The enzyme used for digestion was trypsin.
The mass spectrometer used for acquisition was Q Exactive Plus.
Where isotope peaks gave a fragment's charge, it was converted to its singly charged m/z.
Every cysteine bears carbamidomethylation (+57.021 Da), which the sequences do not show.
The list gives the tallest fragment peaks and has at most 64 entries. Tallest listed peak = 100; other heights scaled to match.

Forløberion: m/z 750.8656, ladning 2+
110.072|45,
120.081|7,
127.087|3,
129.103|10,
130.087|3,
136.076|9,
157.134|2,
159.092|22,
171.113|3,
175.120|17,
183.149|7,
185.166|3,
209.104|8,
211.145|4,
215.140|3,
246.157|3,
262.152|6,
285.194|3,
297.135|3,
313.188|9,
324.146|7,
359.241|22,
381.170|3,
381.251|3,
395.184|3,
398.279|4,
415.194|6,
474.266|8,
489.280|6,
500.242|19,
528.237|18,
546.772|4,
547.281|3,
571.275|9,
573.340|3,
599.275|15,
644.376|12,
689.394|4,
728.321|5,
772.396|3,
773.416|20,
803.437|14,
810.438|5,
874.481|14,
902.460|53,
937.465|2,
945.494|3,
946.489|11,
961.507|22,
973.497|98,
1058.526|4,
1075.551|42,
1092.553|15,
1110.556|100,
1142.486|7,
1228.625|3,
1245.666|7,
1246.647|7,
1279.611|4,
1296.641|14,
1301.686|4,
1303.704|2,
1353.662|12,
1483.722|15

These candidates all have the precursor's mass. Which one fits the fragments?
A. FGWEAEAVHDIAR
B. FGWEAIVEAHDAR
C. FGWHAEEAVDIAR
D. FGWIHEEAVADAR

C, FGWHAEEAVDIAR. Ion types: b and y; matched: 8 for A, 5 for B, 16 for C and 5 for D.

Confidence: 99%
Labelled peaks: 175.120 [y(1)]; 246.157 [y(2)]; 359.241 [y(3)]; 474.266 [y(4)]; 573.340 [y(5)]; 644.376 [y(6)]; 773.416 [y(7)]; 902.460 [y(8)]; 973.497 [y(9)]; 1110.556 [y(10)]; 1296.641 [y(11)]; 1353.662 [y(12)]; 528.237 [b(4)]; 599.275 [b(5)]; 728.321 [b(6)]; 1142.486 [b(10)]; 1092.553 [y(10)-H2O]; 546.772 [y(10)-H2O++]; 1279.611 [y(11)-NH3]; 500.242 [a(4)]; 571.275 [a(5)]; 171.113 [internal-AV]; 209.104 [internal-HA]; 324.146 [internal-WH]; 381.170 [internal-GWH]; 395.184 [internal-WHA]; 110.072 [imm(H)]; 120.081 [imm(F)]; 159.092 [imm(W)]